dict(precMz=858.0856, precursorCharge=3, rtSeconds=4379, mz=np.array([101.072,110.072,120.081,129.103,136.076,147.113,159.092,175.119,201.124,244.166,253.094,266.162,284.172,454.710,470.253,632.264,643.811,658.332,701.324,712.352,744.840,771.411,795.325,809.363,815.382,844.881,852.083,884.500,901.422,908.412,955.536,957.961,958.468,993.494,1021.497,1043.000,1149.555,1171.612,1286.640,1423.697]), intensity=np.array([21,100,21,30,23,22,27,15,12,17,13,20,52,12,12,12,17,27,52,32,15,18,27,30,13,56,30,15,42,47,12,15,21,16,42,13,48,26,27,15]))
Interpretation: SRDGSEYLIQHDSEAIISTWHK [99%]
Modified residues: none
Chemical formula: C112H170N32O38
Monoisotopic mass: 2571.2354 Da
Error: -0.2 ppm
Explained intensity: 92%
Cleavages seen: 15 of 21
From protein: Rho GTPase-activating protein 27 (ARHGAP27, Q6ZUM4)
Protein's organism: Homo sapiens
Precursor neutral mass: 2571.235 Da
Order not shown by the fragments: S1-E6, S18-T19
Annotated peaks: 101.072 [imm Q] | 110.072 [imm H] | 129.103 [y1-H2O] | 136.076 [imm Y] | 147.113 [y1] | 159.092 [imm W] | 201.124 [IS internal] | 253.094 [HD internal] | 266.162 [y2-H2O] | 284.172 [y2] | 454.710 [b8 2+] | 470.253 [y3] | 632.264 [b6] | 643.811 [b11 2+] | 658.332 [y5] | 701.324 [b12 2+] | 712.352 [y12 2+] | 744.840 [b13 2+] | 771.411 [y6] | 795.325 [b7] | 809.363 [b14 2+] | 844.881 [b15 2+] | 852.083 [prec-H2O 3+] | 884.500 [y7] | 901.422 [b16 2+] | 908.412 [b8] | 955.536 [y8] | 957.961 [b17 2+] | 958.468 [b17 2+ M+1] | 1021.497 [b9] | 1043.000 [b19-H2O 2+] | 1149.555 [b10] | 1171.612 [y10] | 1286.640 [y11] | 1423.697 [y12]

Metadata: The sample material stems from Homo sapiens. The sample: material: bladder tissue; method: LC-MS/MS, Q Exactive HF. Enzymatic digestion was performed using trypsin. Fragmentation by HCD.